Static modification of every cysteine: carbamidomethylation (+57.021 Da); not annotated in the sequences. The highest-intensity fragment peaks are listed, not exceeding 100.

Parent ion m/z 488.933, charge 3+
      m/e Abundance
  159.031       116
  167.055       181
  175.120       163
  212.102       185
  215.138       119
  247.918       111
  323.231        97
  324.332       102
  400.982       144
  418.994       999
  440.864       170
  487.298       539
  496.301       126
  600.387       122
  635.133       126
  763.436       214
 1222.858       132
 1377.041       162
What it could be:
* LTPNFEYIAQLR, 0.90
Share of listed intensity explained: 30% | Bond coverage: 5 of 11
Assignments: y1 (175.120); b2 (215.138); y4 (487.298); y5 (600.387); y6 (763.436)

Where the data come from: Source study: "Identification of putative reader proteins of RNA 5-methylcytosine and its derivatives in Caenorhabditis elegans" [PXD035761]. Biological source: Caenorhabditis elegans. Recorded for this sample: material: whole worm lysate, RNA bait pulldown; time: gravid adult; medium: NGM plates with E. coli HB101. The digest was prepared with trypsin. Data acquired on Q Exactive. Multiply charged fragments may be listed at their singly charged m/z, since the data were charge-deconvoluted.